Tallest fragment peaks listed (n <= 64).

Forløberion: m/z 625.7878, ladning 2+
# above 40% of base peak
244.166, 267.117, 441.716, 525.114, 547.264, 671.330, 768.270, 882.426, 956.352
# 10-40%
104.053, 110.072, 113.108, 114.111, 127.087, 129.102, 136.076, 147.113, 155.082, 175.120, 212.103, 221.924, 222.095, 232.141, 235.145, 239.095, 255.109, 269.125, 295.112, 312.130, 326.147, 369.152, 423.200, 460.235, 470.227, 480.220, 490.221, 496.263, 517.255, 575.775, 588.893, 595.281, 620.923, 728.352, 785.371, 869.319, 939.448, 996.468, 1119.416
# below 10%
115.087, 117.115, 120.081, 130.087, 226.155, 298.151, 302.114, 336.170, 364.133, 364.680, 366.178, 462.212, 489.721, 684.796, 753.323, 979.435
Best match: (carb)-GGPGGPGGPGGPMGR
Conf.: secure, 99%
Mods: carbamylation on the N-terminus
Elemental formula: C50H79N19O17S
Monoisotopic mass: 1249.5622 Da
Explained intensity: 49%
Source protein: RNA-binding protein EWS (EWSR1, Q01844)
Location: 472-486
Species: Homo sapiens
Stretches of unproven order: P9-G10, P12-M13
Interpreted peaks: 104.053 Imm-M | 127.087 internal GP-28 | 155.082 internal GP | 175.120 y1 | 212.103 internal GPG | 232.141 y2 | 255.109 b3 | 269.125 internal GPGG | 312.130 b4 | 336.170 y7^2 | 364.680 y8^2 | 366.178 internal PGGPG | 369.152 b5 | 423.200 internal PGGPGG | 441.716 y10^2 | 460.235 y4 | 470.227 y11^2 | 490.221 y12-17^2 | 517.255 y5 | 547.264 y13^2 | 575.775 y14^2 | 671.330 y7 | 728.352 y8 | 785.371 y9 | 882.426 y10 | 939.448 y11 | 979.435 y12-17 | 996.468 y12

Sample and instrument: The sample comes from Homo sapiens. Conditions of this sample: material: kidney tissue; method: LC-MS/MS, Q Exactive HF. enzyme=trypsin. The data were collected using HCD fragmentation.